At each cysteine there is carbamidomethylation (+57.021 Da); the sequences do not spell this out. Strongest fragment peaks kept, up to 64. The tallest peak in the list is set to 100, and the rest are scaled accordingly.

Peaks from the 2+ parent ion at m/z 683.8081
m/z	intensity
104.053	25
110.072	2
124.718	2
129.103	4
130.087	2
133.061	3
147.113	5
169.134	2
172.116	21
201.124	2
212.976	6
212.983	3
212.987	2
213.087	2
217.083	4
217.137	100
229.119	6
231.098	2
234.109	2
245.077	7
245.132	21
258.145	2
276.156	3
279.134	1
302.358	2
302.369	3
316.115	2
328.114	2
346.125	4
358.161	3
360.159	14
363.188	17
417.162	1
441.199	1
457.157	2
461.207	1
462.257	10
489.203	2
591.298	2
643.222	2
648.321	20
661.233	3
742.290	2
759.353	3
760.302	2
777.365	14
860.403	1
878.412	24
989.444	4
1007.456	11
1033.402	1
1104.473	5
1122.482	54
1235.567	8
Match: MLDETEGEVSEK
Chance of being right: 0.99
Also possible: none
Mods: none; Molecular formula: C55H91N13O25S; Matched intensity: 86%; Bonds covered: 11 of 11; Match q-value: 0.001; Order not shown by the fragments: none
Peaks accounted for: 104.053 is imm. M; 129.103 is y1-H2O; 130.087 is y1-NH3; 147.113 is y1; 201.124 is LD-CO internal; 213.087 is ET-H2O internal; 217.083 is SE internal; 217.137 is a2; 229.119 is LD internal; 231.098 is ET internal; 245.077 is DE internal; 245.132 is b2; 258.145 is y2-H2O; 276.156 is y2; 316.115 is EGE internal; 328.114 is DET-H2O internal; 346.125 is DET internal; 358.161 is LDE internal; 360.159 is b3; 363.188 is y3; 417.162 is ETEG internal; 461.207 is a4; 462.257 is y4; 489.203 is b4; 591.298 is y5; 648.321 is y6; 759.353 is y7-H2O; 777.365 is y7; 860.403 is y8-H2O; 878.412 is y8; 989.444 is y9-H2O; 1007.456 is y9; 1104.473 is y10-H2O; 1122.482 is y10; 1235.567 is y11

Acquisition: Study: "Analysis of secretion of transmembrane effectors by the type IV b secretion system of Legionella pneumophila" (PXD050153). This one is from Legionella pneumophila. The digest was prepared with trypsin. Mass spectrometer: Q Exactive. Fragmentation method: HCD.